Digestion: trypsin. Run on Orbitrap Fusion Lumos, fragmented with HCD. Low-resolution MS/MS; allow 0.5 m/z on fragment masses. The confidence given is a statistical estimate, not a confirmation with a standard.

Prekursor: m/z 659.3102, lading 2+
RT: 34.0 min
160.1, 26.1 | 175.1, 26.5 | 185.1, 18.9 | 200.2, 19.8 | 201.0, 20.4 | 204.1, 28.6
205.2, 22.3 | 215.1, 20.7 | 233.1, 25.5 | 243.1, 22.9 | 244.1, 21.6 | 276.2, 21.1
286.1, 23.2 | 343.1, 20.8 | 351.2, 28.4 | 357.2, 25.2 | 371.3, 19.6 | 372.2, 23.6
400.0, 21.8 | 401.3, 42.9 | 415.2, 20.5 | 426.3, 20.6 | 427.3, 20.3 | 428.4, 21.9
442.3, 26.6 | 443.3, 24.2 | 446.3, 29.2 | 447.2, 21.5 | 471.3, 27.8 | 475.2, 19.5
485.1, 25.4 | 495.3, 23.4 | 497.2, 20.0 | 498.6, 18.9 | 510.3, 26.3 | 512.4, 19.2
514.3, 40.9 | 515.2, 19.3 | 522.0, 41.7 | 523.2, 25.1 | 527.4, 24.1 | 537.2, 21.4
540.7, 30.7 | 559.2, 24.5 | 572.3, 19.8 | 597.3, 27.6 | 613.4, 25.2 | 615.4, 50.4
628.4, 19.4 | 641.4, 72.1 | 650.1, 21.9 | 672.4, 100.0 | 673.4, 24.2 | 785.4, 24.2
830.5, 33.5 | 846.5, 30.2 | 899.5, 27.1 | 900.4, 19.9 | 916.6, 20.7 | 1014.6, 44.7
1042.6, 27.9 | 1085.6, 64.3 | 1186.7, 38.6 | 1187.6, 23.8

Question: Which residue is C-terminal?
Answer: K = lysine.

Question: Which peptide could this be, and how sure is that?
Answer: MTADNLGTYFGK
Est. probability: 99%
Alternatives: none

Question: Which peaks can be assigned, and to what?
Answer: 204.1 -> y2 | 351.2 -> y3 | 514.3 -> y4 | 615.4 -> y5 | 672.4 -> y6 | 785.4 -> y7 | 899.5 -> y8 | 1014.6 -> y9 | 1085.6 -> y10 | 1186.7 -> y11 | 233.1 -> b2 | 497.2 -> y4-NH3 | 597.3 -> y5-H2O | 215.1 -> b2-H2O | 286.1 -> b3-H2O | 401.3 -> b4-H2O | 276.2 -> a3 | 673.4 -> y6 isotope | 900.4 -> y8 isotope | 1187.6 -> y11 isotope

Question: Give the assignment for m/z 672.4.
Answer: Ion y6 is the peak at m/z 672.4: the last 6 residues (GTYFGK), charge 1+.

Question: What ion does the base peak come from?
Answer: The peak at m/z 672.4 is the ion y6, which here means the last 6 residues (GTYFGK), charge 1+.

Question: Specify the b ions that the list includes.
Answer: b2.

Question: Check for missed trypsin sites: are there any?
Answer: The peptide contains none.